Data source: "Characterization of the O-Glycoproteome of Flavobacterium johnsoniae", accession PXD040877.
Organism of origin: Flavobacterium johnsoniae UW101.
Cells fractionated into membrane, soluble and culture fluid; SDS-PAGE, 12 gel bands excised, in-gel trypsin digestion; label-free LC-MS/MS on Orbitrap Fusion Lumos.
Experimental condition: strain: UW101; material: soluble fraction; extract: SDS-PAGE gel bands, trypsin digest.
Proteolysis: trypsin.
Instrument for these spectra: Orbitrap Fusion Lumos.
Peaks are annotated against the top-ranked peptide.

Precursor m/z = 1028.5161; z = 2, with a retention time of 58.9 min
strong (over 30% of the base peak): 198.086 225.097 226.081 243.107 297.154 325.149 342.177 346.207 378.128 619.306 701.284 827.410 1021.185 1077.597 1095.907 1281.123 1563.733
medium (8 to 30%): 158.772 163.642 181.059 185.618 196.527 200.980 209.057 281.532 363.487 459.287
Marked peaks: 346.207 y3 +AQK, 459.287 y4 +I, 1077.597 y10, 243.107 b2 +QN, 342.177 b3 +V, 225.097 b2-H2O, 226.081 b2-NH3, 325.149 b3-NH3, 701.284 b6-H2O, 378.128 int(FDD)
Top hit: QNVFDDFIAAAEYLIAQK (confidence 90%)
Calculated mass: 2055.0313 Da
Precursor error: -6.6 ppm
Protein match: prolyl oligopeptidase (Fjoh_1313, A5FKD2)
Protein positions: 519-536
Species: Flavobacterium johnsoniae
Stretches of unproven order: Q1-N2, F4-I8, A9-L14, A16-K18